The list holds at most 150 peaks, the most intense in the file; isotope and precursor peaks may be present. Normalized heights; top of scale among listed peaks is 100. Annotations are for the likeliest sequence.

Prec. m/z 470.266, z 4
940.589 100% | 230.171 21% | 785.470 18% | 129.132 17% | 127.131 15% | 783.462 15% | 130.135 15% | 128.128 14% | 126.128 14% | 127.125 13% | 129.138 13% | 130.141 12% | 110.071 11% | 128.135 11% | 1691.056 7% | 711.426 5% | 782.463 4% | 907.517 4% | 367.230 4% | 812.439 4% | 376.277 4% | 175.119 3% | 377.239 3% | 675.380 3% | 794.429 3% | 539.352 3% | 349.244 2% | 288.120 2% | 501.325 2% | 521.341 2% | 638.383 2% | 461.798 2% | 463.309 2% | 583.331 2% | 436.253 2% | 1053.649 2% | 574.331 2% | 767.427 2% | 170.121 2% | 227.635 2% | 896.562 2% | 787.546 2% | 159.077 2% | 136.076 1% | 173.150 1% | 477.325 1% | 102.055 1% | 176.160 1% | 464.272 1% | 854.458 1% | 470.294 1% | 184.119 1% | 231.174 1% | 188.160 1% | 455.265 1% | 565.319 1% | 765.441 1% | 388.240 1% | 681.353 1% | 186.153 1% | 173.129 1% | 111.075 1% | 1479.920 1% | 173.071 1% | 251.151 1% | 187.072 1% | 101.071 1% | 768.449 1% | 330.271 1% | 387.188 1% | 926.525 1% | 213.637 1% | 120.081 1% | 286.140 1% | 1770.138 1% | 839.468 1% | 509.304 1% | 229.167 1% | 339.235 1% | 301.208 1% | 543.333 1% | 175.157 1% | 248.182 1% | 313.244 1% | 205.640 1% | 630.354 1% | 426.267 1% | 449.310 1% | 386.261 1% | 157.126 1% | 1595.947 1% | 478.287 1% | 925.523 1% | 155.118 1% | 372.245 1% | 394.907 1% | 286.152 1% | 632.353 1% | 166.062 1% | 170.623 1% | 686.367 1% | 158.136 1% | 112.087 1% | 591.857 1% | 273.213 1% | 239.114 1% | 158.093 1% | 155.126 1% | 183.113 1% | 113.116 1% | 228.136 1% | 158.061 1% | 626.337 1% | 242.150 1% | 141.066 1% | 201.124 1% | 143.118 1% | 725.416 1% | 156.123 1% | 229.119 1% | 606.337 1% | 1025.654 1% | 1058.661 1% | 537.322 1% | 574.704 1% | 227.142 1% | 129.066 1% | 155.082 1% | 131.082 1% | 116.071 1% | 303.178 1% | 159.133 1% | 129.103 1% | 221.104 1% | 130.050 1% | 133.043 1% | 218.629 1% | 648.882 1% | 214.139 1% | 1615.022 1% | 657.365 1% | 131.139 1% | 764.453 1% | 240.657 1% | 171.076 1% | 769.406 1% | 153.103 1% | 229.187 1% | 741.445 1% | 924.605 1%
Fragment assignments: 175.12 y1 +R; 303.18 y2 +Q; 574.33 y5 +GTL; 675.38 y6 +T; 812.44 y7 +H; 925.52 y8 +I; 367.23 b1 +[+229.1629]-H; 184.12 b1^2; 227.64 b2^2 +S; 725.42 b5 +ITG; 854.46 b6 +E; 158.09 y1-NH3; 286.15 y2-NH3; 657.37 y6-H2O; 794.43 y7-H2O; 907.52 y8-H2O; 436.25 b2-H2O; 218.63 b2-H2O^2; 339.24 a1; 426.27 a2; 539.35 a3; 101.07 Q immonium; 102.06 E immonium; 110.07 H immonium; 112.09 R-NH3 immonium; 230.17 tag ion; 126.13 reporter ion; 127.13 reporter ion; 127.13 reporter ion; 128.13 reporter ion; 128.14 reporter ion; 129.13 reporter ion; 129.14 reporter ion; 130.14 reporter ion; 130.14 reporter ion; 131.14 reporter ion; 111.08 H immonium iso1; 228.14 b2^2 iso1; 231.17 tag ion iso1
Call: [+229.1629]-HSITGEVIHTGTLQR
Posterior probability: 0.99
Modified residues: a TMT 6/10/11-plex tag on the N-terminus; Elemental formula: C78[13C]4H137N24[15N]O25; Intensity explained: 46%; Source protein: Zinc finger protein 816 (ZNF816, Q0VGE8); Residues: 78-92; Residues whose order the peaks leave open: I3-G5, G11-L13

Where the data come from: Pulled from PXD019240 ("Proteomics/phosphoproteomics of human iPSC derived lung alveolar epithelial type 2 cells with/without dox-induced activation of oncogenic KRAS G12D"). The sample was sourced from Homo sapiens. Cleavage enzyme: trypsin. Instrument = Q Exactive HF-X. The peak lists were processed by MaxQuant, which moves fragments of known charge to their 1+ m/z.